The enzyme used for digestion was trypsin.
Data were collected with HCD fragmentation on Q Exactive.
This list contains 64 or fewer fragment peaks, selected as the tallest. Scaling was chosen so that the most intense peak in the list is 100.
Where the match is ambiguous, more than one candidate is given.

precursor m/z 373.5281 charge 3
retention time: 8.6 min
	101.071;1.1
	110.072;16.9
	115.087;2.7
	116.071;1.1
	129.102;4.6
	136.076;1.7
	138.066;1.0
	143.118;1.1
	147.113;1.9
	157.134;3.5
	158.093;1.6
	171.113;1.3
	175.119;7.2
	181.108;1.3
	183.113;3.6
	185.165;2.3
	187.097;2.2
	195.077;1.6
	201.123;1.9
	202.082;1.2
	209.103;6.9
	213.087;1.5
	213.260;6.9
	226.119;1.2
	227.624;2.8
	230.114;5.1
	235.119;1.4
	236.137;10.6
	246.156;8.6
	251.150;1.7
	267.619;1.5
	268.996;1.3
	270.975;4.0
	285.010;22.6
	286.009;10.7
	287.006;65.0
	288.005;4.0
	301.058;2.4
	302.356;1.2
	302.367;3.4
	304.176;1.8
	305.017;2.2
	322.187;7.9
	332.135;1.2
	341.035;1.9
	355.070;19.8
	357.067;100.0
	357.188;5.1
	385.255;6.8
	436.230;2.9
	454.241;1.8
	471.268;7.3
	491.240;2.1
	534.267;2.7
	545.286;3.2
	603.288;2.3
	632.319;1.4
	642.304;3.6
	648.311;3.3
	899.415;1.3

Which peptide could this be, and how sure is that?
1. ALHPDNPQAR [0.99]

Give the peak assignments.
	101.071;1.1 immonium Q
	110.072;16.9 immonium H
	115.087;2.7 n/a
	116.071;1.1 n/a
	129.102;4.6 n/a
	136.076;1.7 n/a
	138.066;1.0 n/a
	143.118;1.1 n/a
	147.113;1.9 n/a
	157.134;3.5 a2
	158.093;1.6 y1-NH3
	171.113;1.3 n/a
	175.119;7.2 y1
	181.108;1.3 n/a
	183.113;3.6 n/a
	185.165;2.3 n/a
	187.097;2.2 n/a
	195.077;1.6 n/a
	201.123;1.9 n/a
	202.082;1.2 n/a
	209.103;6.9 n/a
	213.087;1.5 n/a
	213.260;6.9 n/a
	226.119;1.2 n/a
	227.624;2.8 y4-NH3^2+
	230.114;5.1 n/a
	235.119;1.4 n/a
	236.137;10.6 y4^2+
	246.156;8.6 y2
	251.150;1.7 n/a
	267.619;1.5 n/a
	268.996;1.3 n/a
	270.975;4.0 n/a
	285.010;22.6 n/a
	286.009;10.7 n/a
	287.006;65.0 n/a
	288.005;4.0 n/a
	301.058;2.4 n/a
	302.356;1.2 n/a
	302.367;3.4 n/a
	304.176;1.8 b3-H2O
	305.017;2.2 n/a
	322.187;7.9 b3
	332.135;1.2 n/a
	341.035;1.9 n/a
	355.070;19.8 n/a
	357.067;100.0 n/a
	357.188;5.1 y3-NH3
	385.255;6.8 n/a
	436.230;2.9 n/a
	454.241;1.8 y4-NH3
	471.268;7.3 y4
	491.240;2.1 n/a
	534.267;2.7 b5
	545.286;3.2 n/a
	603.288;2.3 n/a
	632.319;1.4 n/a
	642.304;3.6 n/a
	648.311;3.3 b6
	899.415;1.3 n/a